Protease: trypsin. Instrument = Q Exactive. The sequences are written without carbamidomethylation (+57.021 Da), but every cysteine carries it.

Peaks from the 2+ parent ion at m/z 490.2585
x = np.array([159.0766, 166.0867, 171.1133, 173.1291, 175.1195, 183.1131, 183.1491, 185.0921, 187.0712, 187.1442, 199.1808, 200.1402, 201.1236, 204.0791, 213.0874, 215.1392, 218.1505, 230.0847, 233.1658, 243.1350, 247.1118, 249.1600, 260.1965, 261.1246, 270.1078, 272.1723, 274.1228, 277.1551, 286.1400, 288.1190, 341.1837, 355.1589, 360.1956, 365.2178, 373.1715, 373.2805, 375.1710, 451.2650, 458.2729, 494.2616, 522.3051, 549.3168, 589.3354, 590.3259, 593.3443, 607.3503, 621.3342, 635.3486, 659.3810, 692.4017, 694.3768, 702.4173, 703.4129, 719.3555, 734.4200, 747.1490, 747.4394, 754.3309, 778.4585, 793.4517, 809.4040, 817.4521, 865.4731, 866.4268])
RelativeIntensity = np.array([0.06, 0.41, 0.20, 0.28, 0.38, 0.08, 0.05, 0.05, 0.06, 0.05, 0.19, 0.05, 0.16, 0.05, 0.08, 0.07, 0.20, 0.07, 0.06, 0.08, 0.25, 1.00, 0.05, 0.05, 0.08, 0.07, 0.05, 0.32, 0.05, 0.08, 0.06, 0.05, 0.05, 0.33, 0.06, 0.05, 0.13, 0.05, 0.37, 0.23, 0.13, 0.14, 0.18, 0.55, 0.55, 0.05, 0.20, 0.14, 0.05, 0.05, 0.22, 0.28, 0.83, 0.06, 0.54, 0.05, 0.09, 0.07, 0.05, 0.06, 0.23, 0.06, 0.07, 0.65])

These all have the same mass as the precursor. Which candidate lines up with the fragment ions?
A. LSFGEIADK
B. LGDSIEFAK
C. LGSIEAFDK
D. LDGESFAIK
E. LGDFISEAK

B fits best. Count the b and y ions that match: 2 for A, 10 for B, 3 for C, 4 for D and 6 for E.

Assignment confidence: confident
Fragment annotation: b(2) = 171.1133, y(2)-H2O = 200.1402, y(2)-NH3 = 201.1236, y(2) = 218.1505, b(3) = 286.1400, b(4)-H2O = 355.1589, y(3) = 365.2178, b(4) = 373.1715, y(4) = 494.2616, y(5)-H2O = 589.3354, y(5)-NH3 = 590.3259, y(5) = 607.3503, y(6) = 694.3768, y(7) = 809.4040, y(8) = 866.4268